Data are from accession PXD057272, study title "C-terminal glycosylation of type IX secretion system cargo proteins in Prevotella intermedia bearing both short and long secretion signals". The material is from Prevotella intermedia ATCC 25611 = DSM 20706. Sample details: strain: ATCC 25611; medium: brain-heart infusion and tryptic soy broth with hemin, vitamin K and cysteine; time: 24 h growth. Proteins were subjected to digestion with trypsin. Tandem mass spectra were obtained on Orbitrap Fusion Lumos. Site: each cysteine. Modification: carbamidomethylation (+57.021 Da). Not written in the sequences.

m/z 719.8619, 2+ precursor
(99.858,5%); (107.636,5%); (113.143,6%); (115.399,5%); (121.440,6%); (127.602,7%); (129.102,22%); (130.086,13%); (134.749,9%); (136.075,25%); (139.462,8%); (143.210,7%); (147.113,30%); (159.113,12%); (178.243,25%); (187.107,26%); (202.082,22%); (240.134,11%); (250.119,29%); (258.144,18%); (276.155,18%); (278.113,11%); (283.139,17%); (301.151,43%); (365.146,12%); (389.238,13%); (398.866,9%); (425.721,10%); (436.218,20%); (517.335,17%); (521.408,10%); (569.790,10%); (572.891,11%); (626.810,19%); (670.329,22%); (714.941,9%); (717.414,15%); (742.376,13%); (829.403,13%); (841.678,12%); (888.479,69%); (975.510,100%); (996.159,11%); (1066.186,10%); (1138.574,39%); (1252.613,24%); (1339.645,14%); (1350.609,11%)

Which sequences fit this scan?
1) VSNYSGNAEKIEK 99%

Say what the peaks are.
y9 975.510; y8 888.479; b3 301.151; y10 1138.574; y1 147.113; internal NY-CO 250.119; b2 187.107; immonium Y 136.075; y11 1252.613; y12++ 670.329; y1-H2O 129.102; internal SN 202.082; y11++ 626.810; y2-H2O 258.144; y2 276.155; y4 517.335; b3-H2O 283.139; y6 717.414; y12 1339.645; y3 389.238; y1-NH3 130.086; a2 159.113; internal SNY 365.146; internal NY 278.113; y10++ 569.790

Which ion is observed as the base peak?
Peak at m/z 975.510, assigned y9: the last 9 residues (SGNAEKIEK), charge 1+.